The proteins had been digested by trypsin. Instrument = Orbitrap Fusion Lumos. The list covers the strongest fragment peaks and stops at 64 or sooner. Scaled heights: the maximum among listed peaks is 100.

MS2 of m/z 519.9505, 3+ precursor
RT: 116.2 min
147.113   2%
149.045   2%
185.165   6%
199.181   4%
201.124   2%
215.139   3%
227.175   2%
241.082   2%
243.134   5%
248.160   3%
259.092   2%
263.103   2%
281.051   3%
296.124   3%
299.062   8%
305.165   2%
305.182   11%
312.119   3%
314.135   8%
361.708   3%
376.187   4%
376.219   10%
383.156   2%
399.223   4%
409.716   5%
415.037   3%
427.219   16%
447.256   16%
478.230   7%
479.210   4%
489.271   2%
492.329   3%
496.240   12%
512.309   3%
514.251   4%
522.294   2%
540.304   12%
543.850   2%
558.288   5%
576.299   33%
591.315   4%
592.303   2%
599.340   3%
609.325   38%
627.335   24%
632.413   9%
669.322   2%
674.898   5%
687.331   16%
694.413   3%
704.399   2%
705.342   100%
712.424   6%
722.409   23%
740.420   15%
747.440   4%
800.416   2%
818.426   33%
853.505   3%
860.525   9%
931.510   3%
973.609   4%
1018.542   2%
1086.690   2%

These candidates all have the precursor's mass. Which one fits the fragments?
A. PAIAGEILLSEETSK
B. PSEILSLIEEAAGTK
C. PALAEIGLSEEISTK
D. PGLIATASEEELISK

PSEILSLIEEAAGTK (B).

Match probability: 99%
Peaks accounted for: 147.113 (y1), 199.181 (internal-IL-CO), 201.124 (internal-LS), 215.139 (internal-EI-CO), 227.175 (internal-IL), 241.082 (internal-EE-H2O), 243.134 (internal-EI), 248.160 (y2), 259.092 (internal-EE), 296.124 (b3-H2O), 305.182 (y3), 314.135 (b3), 376.219 (y4), 399.223 (a4), 409.716 (y8^2+), 427.219 (b4), 447.256 (y5), 512.309 (a5), 522.294 (b5-H2O), 540.304 (b5), 558.288 (y6-H2O), 576.299 (y6), 599.340 (a6), 609.325 (b6-H2O), 627.335 (b6), 687.331 (y7-H2O), 705.342 (y7), 712.424 (a7), 722.409 (b7-H2O), 740.420 (b7), 800.416 (y8-H2O), 818.426 (y8), 853.505 (b8), 931.510 (y9), 1018.542 (y10)